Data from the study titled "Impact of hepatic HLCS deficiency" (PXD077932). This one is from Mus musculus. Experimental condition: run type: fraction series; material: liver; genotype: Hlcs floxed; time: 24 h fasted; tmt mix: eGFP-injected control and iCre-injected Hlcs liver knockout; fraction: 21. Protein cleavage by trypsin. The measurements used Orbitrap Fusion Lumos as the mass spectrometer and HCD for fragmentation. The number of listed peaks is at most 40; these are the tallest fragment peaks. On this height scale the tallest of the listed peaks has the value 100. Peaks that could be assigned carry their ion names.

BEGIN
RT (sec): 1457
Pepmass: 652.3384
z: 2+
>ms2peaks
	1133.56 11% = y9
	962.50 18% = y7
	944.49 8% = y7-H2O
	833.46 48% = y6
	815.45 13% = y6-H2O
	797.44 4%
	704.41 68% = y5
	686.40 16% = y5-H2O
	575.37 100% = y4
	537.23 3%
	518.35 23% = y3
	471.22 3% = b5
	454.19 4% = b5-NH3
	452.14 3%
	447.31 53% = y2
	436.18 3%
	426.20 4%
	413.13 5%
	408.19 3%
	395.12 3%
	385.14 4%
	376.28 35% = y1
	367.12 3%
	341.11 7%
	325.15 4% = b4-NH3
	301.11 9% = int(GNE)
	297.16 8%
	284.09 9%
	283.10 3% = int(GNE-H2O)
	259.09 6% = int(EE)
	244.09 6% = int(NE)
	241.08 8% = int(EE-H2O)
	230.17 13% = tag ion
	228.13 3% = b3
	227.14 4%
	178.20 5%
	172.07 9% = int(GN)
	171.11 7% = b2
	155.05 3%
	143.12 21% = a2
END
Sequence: GIGNEEEGAAK(tmt)
P(correct): 0.99
Formula: C51[13C]4H91N14[15N]O21 | Calculated mass: 1302.6618 Da | Share of listed intensity explained: 87% | Cleavages seen: 9 of 10 | Source protein: Interferon-inducible GTPase 1 (Iigp1, Q9QZ85) | Protein positions: 91-101 | Organism: Mus musculus